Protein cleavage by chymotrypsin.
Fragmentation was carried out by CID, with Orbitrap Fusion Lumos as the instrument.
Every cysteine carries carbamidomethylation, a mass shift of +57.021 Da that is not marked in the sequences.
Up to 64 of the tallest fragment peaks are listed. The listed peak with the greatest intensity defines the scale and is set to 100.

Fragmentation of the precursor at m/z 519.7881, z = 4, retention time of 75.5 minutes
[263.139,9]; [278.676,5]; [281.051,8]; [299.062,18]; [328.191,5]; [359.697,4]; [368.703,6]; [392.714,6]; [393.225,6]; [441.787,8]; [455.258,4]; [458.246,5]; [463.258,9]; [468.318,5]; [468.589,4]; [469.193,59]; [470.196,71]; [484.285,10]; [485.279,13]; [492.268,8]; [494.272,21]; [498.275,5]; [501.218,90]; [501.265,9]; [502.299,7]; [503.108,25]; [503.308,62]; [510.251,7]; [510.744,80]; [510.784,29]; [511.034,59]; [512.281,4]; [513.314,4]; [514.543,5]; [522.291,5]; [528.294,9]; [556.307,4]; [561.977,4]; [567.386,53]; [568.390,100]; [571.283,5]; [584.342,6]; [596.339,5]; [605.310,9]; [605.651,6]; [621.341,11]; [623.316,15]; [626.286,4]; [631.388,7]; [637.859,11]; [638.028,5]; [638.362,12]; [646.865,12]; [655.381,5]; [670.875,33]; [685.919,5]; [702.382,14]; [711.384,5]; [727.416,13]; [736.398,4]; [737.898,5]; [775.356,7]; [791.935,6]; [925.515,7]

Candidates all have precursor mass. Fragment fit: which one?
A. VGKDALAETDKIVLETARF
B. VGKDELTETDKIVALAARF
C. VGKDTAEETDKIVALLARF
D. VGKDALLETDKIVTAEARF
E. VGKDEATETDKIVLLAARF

Option A: VGKDALAETDKIVLETARF. Matched b and y ions by option: 20 for A, 2 for B, 3 for C, 4 for D and 2 for E.

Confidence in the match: confident
Fragment ions:
328.19  b7^2
359.70  y6-H2O^2
368.70  y6^2
392.71  b8^2
393.23  y3
485.28  b14^3
494.27  y4
498.28  y13^3
528.29  b15^3
561.98  b16^3
584.34  b6
596.34  y10^2
605.31  y5-H2O
621.34  b12^2
623.32  y5
637.86  y11-H2O^2
638.36  y11-H2O^2 isotope
646.87  y11^2
655.38  b7
670.88  b13^2
702.38  y12-H2O^2
711.38  y12^2
727.42  b14^2
736.40  y6
737.90  y13-H2O^2
791.94  b15^2